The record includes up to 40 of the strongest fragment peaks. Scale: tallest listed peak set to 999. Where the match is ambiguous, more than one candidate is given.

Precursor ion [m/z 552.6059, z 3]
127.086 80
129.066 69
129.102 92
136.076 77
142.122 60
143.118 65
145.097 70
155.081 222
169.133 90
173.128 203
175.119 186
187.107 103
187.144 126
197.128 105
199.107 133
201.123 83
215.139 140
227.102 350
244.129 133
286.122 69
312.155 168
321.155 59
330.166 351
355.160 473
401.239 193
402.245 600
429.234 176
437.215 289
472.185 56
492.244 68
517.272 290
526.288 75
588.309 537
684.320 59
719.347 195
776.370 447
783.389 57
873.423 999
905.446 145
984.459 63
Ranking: {"LTDVPEQPGMADGGLR": "secure, 99%"}
PTMs: none
Formula: C69H114N20O25S
Theoretical neutral mass: 1654.7985 Da
Precursor error: -1.6 ppm
Explained intensity: 83%
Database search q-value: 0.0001
From protein: non-specific serine/threonine protein kinase (AXG93_2587s1380, A0A176WSA1)
Location: 502-517
Organism: Marchantia polymorpha
Observed mass: 1654.796 Da
Order taken from the database: L1-T2, E6-Q7, G13-L15
Peak labels:
175.119 → y1
402.245 → y4
517.272 → y5
588.309 → y6
719.347 → y7
776.370 → y8
873.423 → y9
437.215 → y9^2+
215.139 → b2
330.166 → b3
429.234 → b4
526.288 → b5
783.389 → b7
984.459 → y10-NH3
492.244 → y10-H2O^2+
197.128 → b2-H2O
312.155 → b3-H2O
187.144 → a2
401.239 → a4
127.086 → internal-PG-CO
155.081 → internal-PG
199.107 → internal-PE-CO
227.102 → internal-PE
286.122 → internal-PGM
355.160 → internal-PEQ
472.185 → internal-PGMAD

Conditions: Species: Marchantia polymorpha. Proteins were proteolysed with trypsin. The fragmentation method was HCD, and the measurements were made on Orbitrap Exploris 480.